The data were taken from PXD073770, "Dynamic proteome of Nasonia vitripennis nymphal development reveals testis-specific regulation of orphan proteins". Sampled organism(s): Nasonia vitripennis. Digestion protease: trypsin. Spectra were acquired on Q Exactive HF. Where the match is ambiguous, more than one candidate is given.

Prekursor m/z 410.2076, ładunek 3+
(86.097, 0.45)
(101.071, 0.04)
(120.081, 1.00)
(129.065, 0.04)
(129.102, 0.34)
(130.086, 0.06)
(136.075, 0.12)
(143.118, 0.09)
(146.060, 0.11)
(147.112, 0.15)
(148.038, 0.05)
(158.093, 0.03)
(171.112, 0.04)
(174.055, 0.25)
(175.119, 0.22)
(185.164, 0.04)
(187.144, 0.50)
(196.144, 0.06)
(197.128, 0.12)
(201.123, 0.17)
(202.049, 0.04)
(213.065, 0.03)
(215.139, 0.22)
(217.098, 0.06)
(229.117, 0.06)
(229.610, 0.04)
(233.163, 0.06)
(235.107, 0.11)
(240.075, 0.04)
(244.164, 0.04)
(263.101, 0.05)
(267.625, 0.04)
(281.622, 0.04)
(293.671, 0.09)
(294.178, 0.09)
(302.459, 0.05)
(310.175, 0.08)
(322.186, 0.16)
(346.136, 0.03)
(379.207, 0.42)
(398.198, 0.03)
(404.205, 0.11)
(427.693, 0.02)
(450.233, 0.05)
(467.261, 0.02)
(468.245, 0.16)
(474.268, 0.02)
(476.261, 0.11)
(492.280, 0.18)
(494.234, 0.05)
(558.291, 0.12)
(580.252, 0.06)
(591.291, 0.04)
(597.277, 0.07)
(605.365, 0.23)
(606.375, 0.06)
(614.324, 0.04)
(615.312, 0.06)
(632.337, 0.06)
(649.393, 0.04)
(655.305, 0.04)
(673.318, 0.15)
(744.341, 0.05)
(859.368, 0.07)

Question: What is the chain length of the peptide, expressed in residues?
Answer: Number of residues: 9.

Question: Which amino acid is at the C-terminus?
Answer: It is arginine (R).

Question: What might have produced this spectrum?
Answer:
  QIKDFW(diox)GFR | 90%

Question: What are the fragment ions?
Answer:
86.097	L/I immonium
101.071	a1
120.081	F immonium
158.093	y1-NH3
175.119	y1
235.107	int DF-CO
263.101	int DF
322.186	y2
379.207	y3
404.205	parent-H2O^3
467.261	b4-H2O
468.245	b4-NH3
494.234	y7^2
580.252	y4-NH3
597.277	y4
614.324	b5-H2O
615.312	b5-NH3
632.337	b5
744.341	y5
859.368	y6